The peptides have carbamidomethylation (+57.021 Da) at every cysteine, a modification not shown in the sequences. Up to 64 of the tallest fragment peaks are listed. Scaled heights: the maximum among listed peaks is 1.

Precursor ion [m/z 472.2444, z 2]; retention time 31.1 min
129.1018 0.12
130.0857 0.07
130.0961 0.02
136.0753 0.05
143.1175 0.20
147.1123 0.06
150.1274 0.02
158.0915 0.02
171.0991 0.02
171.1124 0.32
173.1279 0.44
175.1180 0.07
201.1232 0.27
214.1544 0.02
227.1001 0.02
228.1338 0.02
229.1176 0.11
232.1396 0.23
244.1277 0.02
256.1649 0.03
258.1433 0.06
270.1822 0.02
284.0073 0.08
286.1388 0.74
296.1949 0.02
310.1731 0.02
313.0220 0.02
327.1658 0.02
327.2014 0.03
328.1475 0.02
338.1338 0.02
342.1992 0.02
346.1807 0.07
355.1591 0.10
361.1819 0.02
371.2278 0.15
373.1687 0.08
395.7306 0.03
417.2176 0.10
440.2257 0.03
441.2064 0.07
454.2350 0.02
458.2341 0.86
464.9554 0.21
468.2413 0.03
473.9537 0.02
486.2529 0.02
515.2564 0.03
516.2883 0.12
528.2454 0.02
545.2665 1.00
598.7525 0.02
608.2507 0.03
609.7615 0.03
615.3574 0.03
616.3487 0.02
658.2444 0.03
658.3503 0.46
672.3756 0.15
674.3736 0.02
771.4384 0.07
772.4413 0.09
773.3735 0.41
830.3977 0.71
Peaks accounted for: 175.1180 -> y1 +R, 232.1396 -> y2 +G, 361.1819 -> y3 +E, 458.2341 -> y4 +P, 545.2665 -> y5 +S, 658.3503 -> y6 +L, 773.3735 -> y7 +D, 830.3977 -> y8 +G, 171.1124 -> b2 +LG, 286.1388 -> b3 +D, 486.2529 -> b5 +LS, 158.0915 -> y1-NH3, 440.2257 -> y4-H2O, 441.2064 -> y4-NH3, 468.2413 -> b5-H2O, 143.1175 -> a2, 258.1433 -> a3, 173.1279 -> internal-LS-CO, 201.1232 -> internal-LS, 227.1001 -> internal-PE, 229.1176 -> internal-DL, 373.1687 -> internal-GDLS
Proposed sequence: LGDLSPEGR - 0.99
Calculated mass: 942.4771 Da; Intensity explained: 75%; Backbone bonds with an ion: 8 of 8; Protein match: Prostaglandin reductase 3 (PTGR3, Q8N4Q0); Protein positions: 334-342; Neutral mass: 942.474 Da

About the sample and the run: Organism of origin: Homo sapiens. Fragmentation technique: HCD.